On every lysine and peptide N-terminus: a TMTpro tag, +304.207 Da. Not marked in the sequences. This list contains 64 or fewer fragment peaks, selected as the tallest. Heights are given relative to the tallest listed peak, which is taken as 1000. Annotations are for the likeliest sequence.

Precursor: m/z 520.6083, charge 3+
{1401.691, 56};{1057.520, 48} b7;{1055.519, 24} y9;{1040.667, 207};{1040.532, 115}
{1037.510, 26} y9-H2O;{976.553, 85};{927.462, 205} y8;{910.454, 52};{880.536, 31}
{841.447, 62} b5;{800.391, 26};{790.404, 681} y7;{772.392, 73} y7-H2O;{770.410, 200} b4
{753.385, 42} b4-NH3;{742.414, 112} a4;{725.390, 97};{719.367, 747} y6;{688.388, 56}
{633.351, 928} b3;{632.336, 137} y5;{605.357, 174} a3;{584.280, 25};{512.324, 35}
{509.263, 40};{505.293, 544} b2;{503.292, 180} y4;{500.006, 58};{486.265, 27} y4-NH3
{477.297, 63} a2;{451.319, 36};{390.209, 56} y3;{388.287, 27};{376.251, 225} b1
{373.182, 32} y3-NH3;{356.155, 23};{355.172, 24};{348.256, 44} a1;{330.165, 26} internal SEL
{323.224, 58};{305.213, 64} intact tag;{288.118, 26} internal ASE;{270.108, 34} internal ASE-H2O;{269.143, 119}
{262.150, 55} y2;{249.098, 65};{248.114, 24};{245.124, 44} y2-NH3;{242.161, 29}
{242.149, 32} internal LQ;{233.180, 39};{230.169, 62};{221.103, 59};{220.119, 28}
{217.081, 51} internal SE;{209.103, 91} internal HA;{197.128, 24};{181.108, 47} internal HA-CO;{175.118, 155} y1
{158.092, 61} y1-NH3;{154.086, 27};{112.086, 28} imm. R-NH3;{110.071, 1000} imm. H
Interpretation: AEQHASELQSR
Confidence in the match: 99%
Could also be: none
Molecular formula: C58[13C]7H107N19[15N]2O23 | Theoretical neutral mass: 1558.8024 Da | Bonds covered: 10 of 10 | Protein match: Laminin subunit alpha-1 (Lama1, P19137) | Residues: 1878-1888 | Taxon: Mus musculus | Neutral mass: 1558.803 Da | Order taken from the database: none

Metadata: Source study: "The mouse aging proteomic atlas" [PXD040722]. The sample is from Mus musculus. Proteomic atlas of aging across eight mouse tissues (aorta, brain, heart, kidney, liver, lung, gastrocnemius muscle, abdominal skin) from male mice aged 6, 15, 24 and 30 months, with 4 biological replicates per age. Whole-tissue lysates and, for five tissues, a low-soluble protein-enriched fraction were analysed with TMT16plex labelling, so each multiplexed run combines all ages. Conditions of this sample: strain: C57BL/6J; genotype: wild type; mixed in run: ages 6, 15, 24 and 30 months. Proteins were digested with trypsin. MS/MS acquired on Orbitrap Fusion Lumos.